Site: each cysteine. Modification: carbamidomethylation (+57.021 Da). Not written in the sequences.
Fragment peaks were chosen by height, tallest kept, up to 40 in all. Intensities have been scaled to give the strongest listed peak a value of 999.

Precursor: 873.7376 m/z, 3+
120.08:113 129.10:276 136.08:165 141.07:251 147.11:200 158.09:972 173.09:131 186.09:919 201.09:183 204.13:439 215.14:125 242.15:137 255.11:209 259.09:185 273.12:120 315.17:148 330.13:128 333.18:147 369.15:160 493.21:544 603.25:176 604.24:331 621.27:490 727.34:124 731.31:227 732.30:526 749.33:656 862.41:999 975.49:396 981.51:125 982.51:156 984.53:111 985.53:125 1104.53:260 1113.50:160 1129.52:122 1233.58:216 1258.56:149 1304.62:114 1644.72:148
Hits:
- NASNPLTHYDTTAEEILQQCEGK - 0.99
Elemental formula: C109H171N31O42S; Theoretical neutral mass: 2618.1919 Da; Precursor error: -0.3 ppm; Share of listed intensity explained: 90%; Backbone bonds with an ion: 14 of 22; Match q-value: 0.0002; From protein: Cystathionine beta-synthase (CBS, A0A8V0Y6C9); Organism: Gallus gallus; Residues the ladder does not order: N1-A2, N4-D10
Peak assignments: 147.11 -> y1+; 204.13 -> y2+; 333.18 -> y3+; 493.21 -> y4+; 621.27 -> y5+; 749.33 -> y6+; 862.41 -> y7+; 975.49 -> y8+; 1104.53 -> y9+; 1233.58 -> y10+; 1304.62 -> y11+; 186.09 -> b2+; 273.12 -> b3+; 1113.50 -> b10+; 1644.72 -> b15+; 129.10 -> y1-H2O+; 315.17 -> y3-H2O+; 603.25 -> y5-H2O+; 604.24 -> y5-NH3+; 731.31 -> y6-H2O+; 732.30 -> y6-NH3+; 255.11 -> b3-H2O+; 369.15 -> b4-H2O+; 158.09 -> a2+; 173.09 -> internal-TA; 201.09 -> internal-AE; 215.14 -> internal-LT; 242.15 -> internal-LQ; 259.09 -> internal-EE; 330.13 -> internal-AEE; 727.34 -> internal-PLTHYD; 136.08 -> imm(Y)

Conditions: Sample from Gallus gallus. Experimental condition: material: enrichment culture cell pellet from caecal digesta; treatment: 13C-labelled myo-inositol, 1 mM; dose: 1 mM; time: 8 hour incubation; medium: anaerobic minimal medium, 39 °C. The enzyme used for digestion was trypsin. The spectra come from Q Exactive HF, and fragmentation was by HCD.